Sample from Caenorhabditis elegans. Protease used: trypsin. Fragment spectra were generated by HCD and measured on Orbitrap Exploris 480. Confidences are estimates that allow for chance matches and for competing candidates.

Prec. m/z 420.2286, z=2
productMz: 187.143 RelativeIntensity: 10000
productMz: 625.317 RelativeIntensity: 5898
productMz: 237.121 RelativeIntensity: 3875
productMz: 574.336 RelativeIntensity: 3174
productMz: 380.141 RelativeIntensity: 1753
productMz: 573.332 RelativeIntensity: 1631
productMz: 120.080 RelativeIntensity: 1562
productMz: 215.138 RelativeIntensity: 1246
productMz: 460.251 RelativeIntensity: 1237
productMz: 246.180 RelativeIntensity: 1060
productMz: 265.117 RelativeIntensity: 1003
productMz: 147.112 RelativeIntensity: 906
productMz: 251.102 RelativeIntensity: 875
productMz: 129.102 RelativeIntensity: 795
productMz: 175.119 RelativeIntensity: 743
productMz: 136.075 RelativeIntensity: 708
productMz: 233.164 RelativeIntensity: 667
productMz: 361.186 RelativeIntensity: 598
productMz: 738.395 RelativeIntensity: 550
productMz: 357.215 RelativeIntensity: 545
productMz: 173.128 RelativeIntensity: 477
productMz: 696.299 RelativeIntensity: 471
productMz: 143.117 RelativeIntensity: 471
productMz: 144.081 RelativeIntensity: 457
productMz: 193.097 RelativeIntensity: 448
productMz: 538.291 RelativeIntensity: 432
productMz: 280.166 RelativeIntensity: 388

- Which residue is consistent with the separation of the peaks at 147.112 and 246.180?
  A gap of 99.068 fits valine (V), residue mass 99.068.

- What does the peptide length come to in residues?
  7 residues long.

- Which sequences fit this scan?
  * TLSYEVK [confident]

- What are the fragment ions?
  129.102 = y1-H2O+, 136.075 = Y immonium, 147.112 = y1+, 187.143 = a2+, 215.138 = b2+, 246.180 = y2+, 251.102 = int. SY, 357.215 = y3-H2O+, 361.186 = y6-NH3++, 380.141 = int. SYE, 625.317 = y5+, 738.395 = y6+

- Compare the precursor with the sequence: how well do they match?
  Since the calculated m/z is 420.2291, the error works out to -1.2 ppm.

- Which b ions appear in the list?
  b2.